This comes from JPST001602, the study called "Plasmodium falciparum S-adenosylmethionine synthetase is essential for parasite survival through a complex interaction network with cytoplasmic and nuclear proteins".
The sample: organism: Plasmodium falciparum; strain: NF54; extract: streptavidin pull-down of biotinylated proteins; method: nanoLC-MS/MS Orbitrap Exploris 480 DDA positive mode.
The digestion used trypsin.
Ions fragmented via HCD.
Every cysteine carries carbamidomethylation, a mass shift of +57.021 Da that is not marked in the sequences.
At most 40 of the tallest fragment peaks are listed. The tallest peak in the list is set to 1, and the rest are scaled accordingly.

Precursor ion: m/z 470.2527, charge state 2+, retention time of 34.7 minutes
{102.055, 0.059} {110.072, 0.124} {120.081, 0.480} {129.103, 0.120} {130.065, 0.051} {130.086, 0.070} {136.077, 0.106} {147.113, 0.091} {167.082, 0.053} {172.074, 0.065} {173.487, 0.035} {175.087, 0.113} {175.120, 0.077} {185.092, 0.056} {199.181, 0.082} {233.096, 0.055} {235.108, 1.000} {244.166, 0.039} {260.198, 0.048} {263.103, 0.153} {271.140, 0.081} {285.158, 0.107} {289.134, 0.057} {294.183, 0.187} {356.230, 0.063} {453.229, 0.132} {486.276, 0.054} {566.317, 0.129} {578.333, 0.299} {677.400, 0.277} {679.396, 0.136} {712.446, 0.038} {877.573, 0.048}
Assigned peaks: a(2)+ = 235.108, imm. F = 120.081, y(5)+ = 578.333, y(6)+ = 677.400, y(2)+ = 294.183, b(2)+ = 263.103, y(1)-H2O+ = 129.103, int. GNL = 285.158, y(1)+ = 147.113, int. VGN = 271.140, y(1)-NH3+ = 130.086, int. GN = 172.074
Peptide: DFVGNLFK - 95%
PTMs: none
Chemical formula: C45H66N10O12
Precursor error: +5.0 ppm
Intensity explained: 65%